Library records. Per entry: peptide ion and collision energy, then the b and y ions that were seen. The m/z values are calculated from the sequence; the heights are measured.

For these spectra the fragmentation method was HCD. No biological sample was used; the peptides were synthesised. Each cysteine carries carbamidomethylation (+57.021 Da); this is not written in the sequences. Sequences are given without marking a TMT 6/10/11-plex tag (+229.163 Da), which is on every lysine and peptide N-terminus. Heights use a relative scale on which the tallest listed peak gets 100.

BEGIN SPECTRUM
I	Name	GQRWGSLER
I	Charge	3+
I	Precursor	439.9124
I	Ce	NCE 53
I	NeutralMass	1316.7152
m/z	abundance	Annotation
175.1190	100	y1
286.1793	10	b3++
287.1917	40	b1
304.1616	11	y2
407.7297	3	b5++
415.2502	23	b2
417.2456	6	y3
504.2776	5	y4
561.2991	15	y5
747.3784	5	y6
END SPECTRUM

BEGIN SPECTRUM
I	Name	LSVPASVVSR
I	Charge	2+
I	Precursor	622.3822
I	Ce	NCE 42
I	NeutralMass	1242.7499
m/z	abundance	Annotation
175.1190	100	y1
262.1510	20	y2
274.1635	1	y5++
343.2543	68	b1
358.2085	1	y7++
361.2194	11	y3
430.2863	93	b2
460.2878	5	y4
529.3547	76	b3
547.3198	6	y5
618.3569	4	y6
626.4075	2	b4
697.4446	16	b5
715.4097	45	y7
784.4766	30	b6
814.4781	9	y8
883.5450	12	b7
901.5101	29	y9
982.6135	3	b8
END SPECTRUM

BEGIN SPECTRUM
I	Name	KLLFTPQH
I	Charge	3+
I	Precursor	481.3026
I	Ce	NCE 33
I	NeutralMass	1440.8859
m/z	abundance	Annotation
156.0768	94	y1
284.1353	1	y2
294.2177	5	b1++
350.7597	9	b2++
381.1881	8	y3
407.3018	30	b3++
480.8360	48	b4++
531.3598	100	b5++
579.8862	3	b6++
587.4281	2	b1
643.9155	33	b7++
700.5121	2	b2
813.5963	3	b3
960.6647	2	b4
1061.7123	5	b5
END SPECTRUM

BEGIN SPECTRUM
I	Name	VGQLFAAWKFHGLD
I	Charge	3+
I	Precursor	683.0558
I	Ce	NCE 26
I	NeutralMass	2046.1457
m/z	abundance	Annotation
441.2092	45	y4
473.2714	9	y6++
514.3187	11	b3
566.3110	23	y7++
588.2776	34	y5
601.8296	19	y8++
627.4027	30	b4
637.3481	13	y9++
730.4449	98	b9++
774.4711	13	b5
803.9791	100	b10++
845.5082	9	b6
859.9644	9	y13++
872.5086	13	b11++
916.5453	19	b7
945.5355	21	y6
END SPECTRUM

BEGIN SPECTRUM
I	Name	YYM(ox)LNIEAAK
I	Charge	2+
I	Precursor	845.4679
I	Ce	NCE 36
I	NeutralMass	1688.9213
m/z	abundance	Annotation
376.2757	73	y1
393.2336	100	b1
447.3128	51	y2
518.3500	76	y3
556.2969	72	b2
647.3926	71	y4
703.3323	21	b3
760.4766	32	y5
816.4163	8	b4
874.5195	50	y6
930.4592	17	b5
987.6036	33	y7
1043.5433	9	b6
1172.5859	9	b7
1243.6230	7	b8
1297.7024	7	y9
1314.6602	3	b9
END SPECTRUM

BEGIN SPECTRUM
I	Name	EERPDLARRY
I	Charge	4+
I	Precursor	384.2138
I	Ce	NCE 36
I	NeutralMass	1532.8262
m/z	abundance	Annotation
182.0812	23	y1
283.1639	4	y4++
297.4996	10	y7+++
322.6819	28	b3++
338.1823	25	y2
339.7059	84	y5++
349.5333	5	y8+++
359.2128	37	b1
392.5475	13	y9+++
397.2194	19	y6++
399.5577	4	b8+++
428.7217	100	b5++
445.7458	63	y7++
485.2638	6	b6++
488.2554	25	b2
END SPECTRUM

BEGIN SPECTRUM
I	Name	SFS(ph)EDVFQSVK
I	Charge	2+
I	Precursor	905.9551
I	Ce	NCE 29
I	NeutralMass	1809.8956
m/z	abundance	Annotation
317.2022	24	b1
376.2757	100	y1
464.2707	23	b2
475.3441	20	y2
562.3762	49	y3
690.4348	27	y4
837.5032	51	y5
875.3386	29	b5
936.5716	54	y6
974.4070	18	b6
1051.5985	19	y7
1121.4753	9	b7
1180.6411	33	y8
END SPECTRUM

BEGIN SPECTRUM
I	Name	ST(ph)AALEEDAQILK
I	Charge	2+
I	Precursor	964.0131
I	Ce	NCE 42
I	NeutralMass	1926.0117
m/z	abundance	Annotation
317.2022	34	b1
376.2757	100	y1
489.3598	64	y2
498.2162	9	b2
569.2534	8	b3
602.4438	30	y3
640.2905	15	b4
730.5024	11	y4
753.3745	5	b5
801.5396	27	y5
882.4171	3	b6
916.5665	8	y6
1045.6091	6	y7
1174.6517	2	y8
1429.8099	3	y11
END SPECTRUM

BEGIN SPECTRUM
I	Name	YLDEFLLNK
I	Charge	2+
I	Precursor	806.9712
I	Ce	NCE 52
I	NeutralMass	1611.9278
m/z	abundance	Annotation
376.2757	16	y1
393.2336	72	b1
490.3187	11	y2
506.3176	20	b2
603.4027	4	y3
621.3445	100	b3
716.4868	1	y4
750.3871	35	b4
897.4556	6	b5
END SPECTRUM

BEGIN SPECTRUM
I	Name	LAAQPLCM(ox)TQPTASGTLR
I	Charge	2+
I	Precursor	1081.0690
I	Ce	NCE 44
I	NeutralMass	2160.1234
m/z	abundance	Annotation
175.1190	27	y1
288.2030	7	y2
343.2543	84	b1
389.2507	2	y3
414.2914	100	b2
446.2722	8	y4
485.3285	64	b3
516.2776	3	y10++
533.3042	5	y5
604.3413	9	y6
613.3871	55	b4
705.3890	2	y7
710.4398	4	b5
802.4418	18	y8
823.5239	6	b6
930.5003	16	y9
983.5546	3	b7
1031.5480	6	y10
END SPECTRUM

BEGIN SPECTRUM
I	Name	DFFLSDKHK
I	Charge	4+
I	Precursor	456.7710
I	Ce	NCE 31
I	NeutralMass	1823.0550
m/z	abundance	Annotation
257.1710	18	y2++
290.8690	18	y3+++
329.2113	4	y4+++
345.1971	9	b1
358.2220	10	y5+++
376.2757	21	y1
395.9167	4	y6+++
435.7999	22	y3++
444.9395	1	y7+++
483.6028	3	b8+++
492.2656	46	b2
493.9623	2	y8+++
513.3347	12	y2
536.8294	100	y5++
593.3714	24	y6++
639.3340	64	b3
656.3711	17	b7++
666.9056	2	y7++
752.4180	10	b4
839.4501	1	b5
954.4770	10	b6
END SPECTRUM